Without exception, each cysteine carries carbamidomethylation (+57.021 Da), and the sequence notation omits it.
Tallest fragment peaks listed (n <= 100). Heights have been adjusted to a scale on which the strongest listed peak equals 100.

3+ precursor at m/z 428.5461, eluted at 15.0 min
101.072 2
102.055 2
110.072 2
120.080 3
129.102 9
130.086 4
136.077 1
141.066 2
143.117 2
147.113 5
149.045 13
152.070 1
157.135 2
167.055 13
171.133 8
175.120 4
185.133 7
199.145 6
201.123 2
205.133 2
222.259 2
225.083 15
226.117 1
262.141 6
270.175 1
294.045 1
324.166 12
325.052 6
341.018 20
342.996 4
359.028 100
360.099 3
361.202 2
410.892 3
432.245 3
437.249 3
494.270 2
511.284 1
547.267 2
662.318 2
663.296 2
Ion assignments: y1 +K = 147.11, y2 +D = 262.14, y3 +V = 361.20, y4 +A = 432.25, y5 +D = 547.27, b3 +SHV = 324.17, b4 +I = 437.25, b5 +G = 494.27, y1-H2O = 129.10, y1-NH3 = 130.09, imm Q = 101.07, imm H = 110.07
Peptide call: SHVIGQDDAVDK [90%]
PTMs: none
Matched intensity: 18%
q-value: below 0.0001
Protein's organism: Streptococcus pneumoniae
Measured neutral mass: 1282.616 Da

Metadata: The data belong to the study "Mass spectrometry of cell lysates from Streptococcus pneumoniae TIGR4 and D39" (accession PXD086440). The study covers Streptococcus pneumoniae TIGR4 and Streptococcus pneumoniae D39. Cell lysates of Streptococcus pneumoniae strains TIGR4, a TIGR4 prp deletion mutant and D39 were fractionated by size-exclusion chromatography to identify an unknown protease. Protein bands from SDS-PAGE of the collected fractions were excised and identified by LC-MS/MS. Sample conditions: strain: TIGR4; genotype: wild type; material: cell lysate; extract: size-exclusion fractions 4-5, >10 kDa, SDS-PAGE band. The sample was digested using trypsin. Mass spectrometer used: Q Exactive HF.